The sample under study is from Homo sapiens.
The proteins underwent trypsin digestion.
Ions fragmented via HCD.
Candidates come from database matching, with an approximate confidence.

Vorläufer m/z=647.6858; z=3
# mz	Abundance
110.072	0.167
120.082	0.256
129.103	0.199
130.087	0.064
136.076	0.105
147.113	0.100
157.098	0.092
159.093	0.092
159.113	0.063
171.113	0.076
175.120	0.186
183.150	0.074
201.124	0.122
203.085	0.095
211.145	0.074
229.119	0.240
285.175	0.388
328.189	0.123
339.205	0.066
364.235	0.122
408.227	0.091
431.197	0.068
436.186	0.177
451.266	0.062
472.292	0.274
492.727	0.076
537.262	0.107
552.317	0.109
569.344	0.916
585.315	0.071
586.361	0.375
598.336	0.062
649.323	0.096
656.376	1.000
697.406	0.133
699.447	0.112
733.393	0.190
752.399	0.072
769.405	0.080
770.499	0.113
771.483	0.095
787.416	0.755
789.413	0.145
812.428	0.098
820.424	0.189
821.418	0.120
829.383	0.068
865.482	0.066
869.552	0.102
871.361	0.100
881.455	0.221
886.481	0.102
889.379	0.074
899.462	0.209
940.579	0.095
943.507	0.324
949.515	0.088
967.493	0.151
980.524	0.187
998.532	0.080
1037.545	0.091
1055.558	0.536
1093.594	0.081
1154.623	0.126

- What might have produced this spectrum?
  LLHSFVDSVGVMSPPLSR (0.99)

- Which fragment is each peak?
  110.072 = imm(H), 120.082 = imm(F), 129.103 = internal-VG-CO, 157.098 = internal-VG, 175.120 = y1+, 183.150 = internal-PL-CO, 201.124 = internal-LS, 211.145 = internal-PL, 285.175 = y5++, 364.235 = b3+, 451.266 = b4+, 472.292 = y4+, 552.317 = y5-NH3+, 569.344 = y5+, 598.336 = b5+, 656.376 = y6+, 697.406 = b6+, 769.405 = y7-H2O+, 787.416 = y7+, 789.413 = y15++, 812.428 = b7+, 881.455 = b8-H2O+, 886.481 = y8+, 899.462 = b8+, 943.507 = y9+, 980.524 = b9-H2O+, 998.532 = b9+, 1037.545 = b10-H2O+, 1055.558 = b10+, 1154.623 = b11+

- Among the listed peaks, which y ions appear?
  y1, y4, y5, y6, y7, y8, y9 and y15.

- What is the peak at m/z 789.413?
  The ion y15++ gives the peak at m/z 789.413; it corresponds to the last 15 residues (SFVDSVGVMSPPLSR), charge 2+.